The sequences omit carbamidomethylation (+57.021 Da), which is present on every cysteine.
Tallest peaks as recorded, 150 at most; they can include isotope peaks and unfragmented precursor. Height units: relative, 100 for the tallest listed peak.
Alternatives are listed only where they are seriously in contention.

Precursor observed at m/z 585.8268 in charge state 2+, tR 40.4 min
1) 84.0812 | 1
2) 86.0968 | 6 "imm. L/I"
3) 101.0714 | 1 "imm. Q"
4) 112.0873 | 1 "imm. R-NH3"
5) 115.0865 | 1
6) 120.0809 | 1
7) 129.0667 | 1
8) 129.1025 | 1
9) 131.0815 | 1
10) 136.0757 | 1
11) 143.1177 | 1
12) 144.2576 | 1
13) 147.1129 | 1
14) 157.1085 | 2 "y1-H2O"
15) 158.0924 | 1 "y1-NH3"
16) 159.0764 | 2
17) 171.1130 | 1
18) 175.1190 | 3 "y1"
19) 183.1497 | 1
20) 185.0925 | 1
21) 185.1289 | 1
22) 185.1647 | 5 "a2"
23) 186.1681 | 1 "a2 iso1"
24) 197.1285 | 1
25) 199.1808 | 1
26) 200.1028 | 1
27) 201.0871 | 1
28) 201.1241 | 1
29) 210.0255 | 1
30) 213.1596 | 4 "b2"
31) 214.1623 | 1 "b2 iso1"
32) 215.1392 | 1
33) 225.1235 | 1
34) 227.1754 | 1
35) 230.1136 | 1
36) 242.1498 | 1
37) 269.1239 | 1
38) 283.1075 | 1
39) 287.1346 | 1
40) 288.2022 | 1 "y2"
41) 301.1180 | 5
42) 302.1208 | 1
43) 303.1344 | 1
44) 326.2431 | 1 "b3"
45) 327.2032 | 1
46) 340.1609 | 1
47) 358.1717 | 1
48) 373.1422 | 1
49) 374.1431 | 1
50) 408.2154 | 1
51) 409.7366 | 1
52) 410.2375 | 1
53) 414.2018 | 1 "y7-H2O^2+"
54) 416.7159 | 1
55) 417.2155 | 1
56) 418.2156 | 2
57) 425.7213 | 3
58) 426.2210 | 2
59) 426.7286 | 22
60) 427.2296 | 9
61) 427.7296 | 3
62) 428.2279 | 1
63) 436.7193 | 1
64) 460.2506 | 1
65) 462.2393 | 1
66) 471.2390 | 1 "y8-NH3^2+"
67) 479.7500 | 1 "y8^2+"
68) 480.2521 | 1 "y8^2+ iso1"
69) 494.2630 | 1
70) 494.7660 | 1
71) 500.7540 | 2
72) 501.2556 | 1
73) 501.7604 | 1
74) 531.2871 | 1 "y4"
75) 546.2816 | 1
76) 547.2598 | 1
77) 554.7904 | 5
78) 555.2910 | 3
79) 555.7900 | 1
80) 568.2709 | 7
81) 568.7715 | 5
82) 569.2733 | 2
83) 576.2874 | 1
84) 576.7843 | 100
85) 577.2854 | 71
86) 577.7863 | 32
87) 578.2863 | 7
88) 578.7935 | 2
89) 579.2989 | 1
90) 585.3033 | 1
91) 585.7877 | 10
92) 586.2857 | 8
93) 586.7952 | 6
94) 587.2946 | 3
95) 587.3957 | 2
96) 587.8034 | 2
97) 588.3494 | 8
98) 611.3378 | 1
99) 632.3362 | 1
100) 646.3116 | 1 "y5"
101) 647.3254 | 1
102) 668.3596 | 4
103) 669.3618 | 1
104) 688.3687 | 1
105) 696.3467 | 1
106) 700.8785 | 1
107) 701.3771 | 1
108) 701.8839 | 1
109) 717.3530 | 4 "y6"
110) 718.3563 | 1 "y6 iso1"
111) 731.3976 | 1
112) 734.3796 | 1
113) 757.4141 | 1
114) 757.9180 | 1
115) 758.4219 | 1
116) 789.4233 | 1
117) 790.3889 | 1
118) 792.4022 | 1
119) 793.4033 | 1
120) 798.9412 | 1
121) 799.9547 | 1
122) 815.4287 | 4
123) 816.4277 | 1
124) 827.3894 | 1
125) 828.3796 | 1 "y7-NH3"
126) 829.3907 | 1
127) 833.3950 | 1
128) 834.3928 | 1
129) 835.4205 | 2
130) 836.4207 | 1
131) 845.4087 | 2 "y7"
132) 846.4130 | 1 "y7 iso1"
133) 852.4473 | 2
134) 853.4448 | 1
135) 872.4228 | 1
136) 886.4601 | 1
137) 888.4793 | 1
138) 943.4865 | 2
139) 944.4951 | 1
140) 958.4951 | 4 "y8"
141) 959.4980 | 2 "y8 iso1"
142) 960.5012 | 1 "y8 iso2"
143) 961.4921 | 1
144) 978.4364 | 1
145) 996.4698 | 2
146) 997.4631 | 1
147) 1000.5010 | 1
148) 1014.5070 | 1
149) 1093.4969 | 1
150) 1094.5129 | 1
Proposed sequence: VILQADDQLR (prob. 0.80)

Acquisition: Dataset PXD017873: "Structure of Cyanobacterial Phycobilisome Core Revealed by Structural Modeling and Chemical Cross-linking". Sample source (organism): Synechocystis sp. PCC 6803 substr. GT-S. Experimental condition: treatment: BS3 chemical cross-linking. The protease here was trypsin. Acquisition instrument: Q Exactive HF.